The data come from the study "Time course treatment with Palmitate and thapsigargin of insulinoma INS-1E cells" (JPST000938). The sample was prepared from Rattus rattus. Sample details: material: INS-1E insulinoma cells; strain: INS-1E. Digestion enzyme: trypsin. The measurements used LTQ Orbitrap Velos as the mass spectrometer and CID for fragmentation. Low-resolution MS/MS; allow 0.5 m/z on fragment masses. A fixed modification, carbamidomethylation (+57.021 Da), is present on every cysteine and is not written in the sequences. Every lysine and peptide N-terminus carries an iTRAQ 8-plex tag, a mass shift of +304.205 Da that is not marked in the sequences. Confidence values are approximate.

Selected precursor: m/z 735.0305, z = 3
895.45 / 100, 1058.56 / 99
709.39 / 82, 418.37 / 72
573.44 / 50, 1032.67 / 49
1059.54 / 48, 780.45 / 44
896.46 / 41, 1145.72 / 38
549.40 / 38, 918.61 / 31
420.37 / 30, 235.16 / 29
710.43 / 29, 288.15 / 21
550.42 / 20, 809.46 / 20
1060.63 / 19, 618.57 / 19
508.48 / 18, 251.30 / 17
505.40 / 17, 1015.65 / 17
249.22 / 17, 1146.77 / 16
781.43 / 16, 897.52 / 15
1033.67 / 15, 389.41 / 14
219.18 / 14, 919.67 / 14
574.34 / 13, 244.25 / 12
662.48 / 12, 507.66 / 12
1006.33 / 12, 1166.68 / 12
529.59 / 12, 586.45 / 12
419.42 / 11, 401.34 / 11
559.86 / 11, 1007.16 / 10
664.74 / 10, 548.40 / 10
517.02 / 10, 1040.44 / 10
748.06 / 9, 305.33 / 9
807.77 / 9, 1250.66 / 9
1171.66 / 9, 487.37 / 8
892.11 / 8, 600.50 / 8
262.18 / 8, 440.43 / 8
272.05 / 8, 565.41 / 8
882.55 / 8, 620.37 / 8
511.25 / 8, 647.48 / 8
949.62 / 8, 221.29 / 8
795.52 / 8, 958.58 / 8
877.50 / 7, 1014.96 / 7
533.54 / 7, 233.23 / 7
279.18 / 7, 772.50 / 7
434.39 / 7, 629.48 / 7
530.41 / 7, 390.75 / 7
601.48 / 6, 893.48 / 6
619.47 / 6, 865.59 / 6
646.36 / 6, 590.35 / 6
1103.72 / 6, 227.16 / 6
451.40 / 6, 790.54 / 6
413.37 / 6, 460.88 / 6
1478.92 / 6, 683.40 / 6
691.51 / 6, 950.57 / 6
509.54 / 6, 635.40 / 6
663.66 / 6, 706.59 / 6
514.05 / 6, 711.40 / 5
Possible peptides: {"LSLDGQNIYN[Deamidated]ACCTLR": "almost certain, 98%"}
Modified residues: deamidation on N10
Calculated monoisotopic mass: 2202.0716 Da
Precursor error: -0.9 ppm
Matched intensity: 60%
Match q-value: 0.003
Protein: Polypyrimidine tract-binding protein 1 (Ptbp1, Q00438)
Location: 238-253
Neutral mass: 2202.070 Da
Stretches of unproven order: D4-G5, L15-R16
Assigned peaks:
288.15,y_2
389.41,y_3
390.75,y_6^2
418.37,b_1
419.42,b_1 isotope
487.37,b_2-H2O
505.40,b_2
517.02,b_7^2
549.40,y_4
573.44,b_8^2
586.45,y_9^2
600.50,b_3-H2O
618.57,b_3
619.47,b_3 isotope
709.39,y_5
710.43,y_5 isotope
748.06,b_11^2
772.50,b_5-H2O
780.45,y_6
781.43,y_6 isotope
790.54,b_5
877.50,y_7-H2O
893.48,y_15^2
895.45,y_7
896.46,y_7 isotope
918.61,b_6
919.67,b_6 isotope
949.62,b_14-H2O^2
958.58,b_14^2
1032.67,b_7
1033.67,b_7 isotope
1058.56,y_8
1059.54,y_8 isotope
1145.72,b_8
1146.77,b_8 isotope
1171.66,y_9